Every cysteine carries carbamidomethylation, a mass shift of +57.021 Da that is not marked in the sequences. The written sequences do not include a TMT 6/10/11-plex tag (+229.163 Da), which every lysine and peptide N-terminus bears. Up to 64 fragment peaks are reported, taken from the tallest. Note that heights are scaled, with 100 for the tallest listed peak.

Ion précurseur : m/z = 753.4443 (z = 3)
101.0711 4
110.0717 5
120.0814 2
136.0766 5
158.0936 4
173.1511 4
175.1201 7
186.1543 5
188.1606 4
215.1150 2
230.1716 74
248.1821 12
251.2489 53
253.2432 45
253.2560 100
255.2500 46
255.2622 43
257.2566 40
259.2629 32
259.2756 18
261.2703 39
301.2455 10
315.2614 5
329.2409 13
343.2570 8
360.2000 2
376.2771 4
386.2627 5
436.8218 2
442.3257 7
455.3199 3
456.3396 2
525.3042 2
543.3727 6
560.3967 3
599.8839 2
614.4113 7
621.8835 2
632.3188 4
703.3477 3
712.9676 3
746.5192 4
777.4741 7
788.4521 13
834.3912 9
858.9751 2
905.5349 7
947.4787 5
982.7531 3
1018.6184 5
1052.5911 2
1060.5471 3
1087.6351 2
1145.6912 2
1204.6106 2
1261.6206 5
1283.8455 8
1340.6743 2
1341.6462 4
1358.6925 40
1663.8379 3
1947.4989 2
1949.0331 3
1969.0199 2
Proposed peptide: VLTKPGGSLLMAGQSGAGR
Conf.: confident
Molecular formula: C92[13C]8H174N26[15N]2O28S | Calculated mass: 2257.2982 Da | Mass error: +5.7 ppm | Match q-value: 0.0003 | Residues the ladder does not order: G7-S8, G13-S15, G16-G18
Ions assigned:
101.0711 4 "immonium Q"
110.0717 5 "unknown"
120.0814 2 "unknown"
136.0766 5 "unknown"
158.0936 4 "y1-NH3"
173.1511 4 "unknown"
175.1201 7 "y1"
186.1543 5 "unknown"
188.1606 4 "unknown"
215.1150 2 "y2-NH3"
230.1716 74 "tag ion"
248.1821 12 "unknown"
251.2489 53 "unknown"
253.2432 45 "unknown"
253.2560 100 "unknown"
255.2500 46 "unknown"
255.2622 43 "unknown"
257.2566 40 "unknown"
259.2629 32 "unknown"
259.2756 18 "unknown"
261.2703 39 "unknown"
301.2455 10 "a1"
315.2614 5 "unknown"
329.2409 13 "b1"
343.2570 8 "unknown"
360.2000 2 "y4"
376.2771 4 "unknown"
386.2627 5 "unknown"
436.8218 2 "unknown"
442.3257 7 "b2"
455.3199 3 "unknown"
456.3396 2 "unknown"
525.3042 2 "unknown"
543.3727 6 "b3"
560.3967 3 "unknown"
599.8839 2 "b8++"
614.4113 7 "unknown"
621.8835 2 "unknown"
632.3188 4 "y7"
703.3477 3 "y8"
712.9676 3 "b10++"
746.5192 4 "unknown"
777.4741 7 "unknown"
788.4521 13 "unknown"
834.3912 9 "y9"
858.9751 2 "unknown"
905.5349 7 "unknown"
947.4787 5 "y10"
982.7531 3 "unknown"
1018.6184 5 "unknown"
1052.5911 2 "unknown"
1060.5471 3 "y11"
1087.6351 2 "unknown"
1145.6912 2 "unknown"
1204.6106 2 "y13"
1261.6206 5 "y14"
1283.8455 8 "unknown"
1340.6743 2 "y15-H2O"
1341.6462 4 "y15-NH3"
1358.6925 40 "y15"
1663.8379 3 "unknown"
1947.4989 2 "unknown"
1949.0331 3 "unknown"
1969.0199 2 "unknown"

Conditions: Taxonomy: Mytilus galloprovincialis. Experimental condition: material: oocytes; multiplexed conditions: seawater control, DMSO 1.5 M, ethylene glycol 1.5 M, each cryoprotectant with flash freezing or monitored slow freezing; fraction: 8. Proteolytic enzyme: trypsin. MS used: LTQ Orbitrap Elite.